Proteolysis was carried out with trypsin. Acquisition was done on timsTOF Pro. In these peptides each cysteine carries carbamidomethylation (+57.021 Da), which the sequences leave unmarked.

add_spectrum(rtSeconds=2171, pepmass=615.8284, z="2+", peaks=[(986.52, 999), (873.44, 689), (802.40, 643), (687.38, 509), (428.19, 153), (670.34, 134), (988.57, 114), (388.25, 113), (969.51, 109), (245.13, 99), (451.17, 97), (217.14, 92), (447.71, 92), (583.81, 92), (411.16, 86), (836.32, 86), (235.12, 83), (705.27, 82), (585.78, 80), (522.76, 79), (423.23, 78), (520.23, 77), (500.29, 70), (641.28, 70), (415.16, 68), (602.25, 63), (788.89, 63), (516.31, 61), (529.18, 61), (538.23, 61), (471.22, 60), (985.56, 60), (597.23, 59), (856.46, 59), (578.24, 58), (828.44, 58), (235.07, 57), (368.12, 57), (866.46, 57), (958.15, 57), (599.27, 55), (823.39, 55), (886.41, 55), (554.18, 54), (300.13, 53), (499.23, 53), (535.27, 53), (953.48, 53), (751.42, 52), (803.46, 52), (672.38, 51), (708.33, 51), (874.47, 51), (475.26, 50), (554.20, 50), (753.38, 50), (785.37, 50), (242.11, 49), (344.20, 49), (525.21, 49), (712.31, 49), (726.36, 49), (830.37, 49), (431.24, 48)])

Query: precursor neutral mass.
1229.642 Da, obtained as 2 × (m/z − 1.00728).

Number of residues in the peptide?
Length: 11 residues.

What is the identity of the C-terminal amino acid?
The residue is lysine (K).

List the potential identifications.
1. MILADNGQQLK 99%

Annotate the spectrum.
217.14 → a2
245.13 → b2
300.13 → int. NGQ
344.20 → y6++
388.25 → y3
415.16 → int. DNGQ
428.19 → int. NGQQ
516.31 → y4
687.38 → y6
785.37 → y7-NH3
802.40 → y7
873.44 → y8
969.51 → y9-NH3
986.52 → y9